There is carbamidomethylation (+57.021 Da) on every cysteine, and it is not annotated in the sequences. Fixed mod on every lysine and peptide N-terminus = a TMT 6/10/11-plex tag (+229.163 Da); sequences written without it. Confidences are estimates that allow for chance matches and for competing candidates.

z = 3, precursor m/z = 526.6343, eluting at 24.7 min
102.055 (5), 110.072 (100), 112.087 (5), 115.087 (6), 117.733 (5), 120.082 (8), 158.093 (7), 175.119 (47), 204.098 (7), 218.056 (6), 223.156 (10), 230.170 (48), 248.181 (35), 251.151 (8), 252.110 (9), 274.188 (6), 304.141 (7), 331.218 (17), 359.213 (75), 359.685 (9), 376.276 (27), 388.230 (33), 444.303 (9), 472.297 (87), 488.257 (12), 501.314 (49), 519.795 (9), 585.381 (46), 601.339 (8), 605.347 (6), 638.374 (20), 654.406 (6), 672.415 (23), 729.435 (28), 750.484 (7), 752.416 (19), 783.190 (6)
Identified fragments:
- 175.12: y1
- 274.19: y2
- 388.23: y3
- 501.31: y4
- 638.37: y5
- 752.42: y6
- 359.21: b1
- 472.30: b2
- 585.38: b3
- 672.42: b4
- 729.44: b5
- 158.09: y1-NH3
- 488.26: y9-H2O++
- 601.34: y11-H2O++
- 654.41: b4-H2O
- 331.22: a1
- 444.30: a2
- 223.16: int(HI-CO)
- 251.15: int(HI)
- 252.11: int(NH)
- 102.06: imm. E
- 110.07: imm. H
- 112.09: imm. R-NH3
- 230.17: tag ion
Proposed sequence: ELLSGPNHINVR
ID confidence: high
Modifications: only the fixed ones | Elemental formula: C66[13C]4H117N20[15N]O20 | Mass error: -4.9 ppm | Matched intensity: 83% | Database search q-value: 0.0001 | Neutral mass: 1576.881 Da | Order not shown by the fragments: none

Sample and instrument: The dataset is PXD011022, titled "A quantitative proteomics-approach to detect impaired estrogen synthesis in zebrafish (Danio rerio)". Organism: Danio rerio. Zebrafish were exposed for 21 days to the aromatase inhibitor fadrozole at 0, 0.1, 1 and 10 µg/L in a fish short-term reproduction assay to link aromatase inhibition with reproductive effects. Liver and gonad proteomes of each sex were quantified by TMT-6plex, with the dose groups and replicates pooled into one multiplexed run per tissue. Enzyme used for proteolysis: trypsin. Instrument for these spectra: Q Exactive.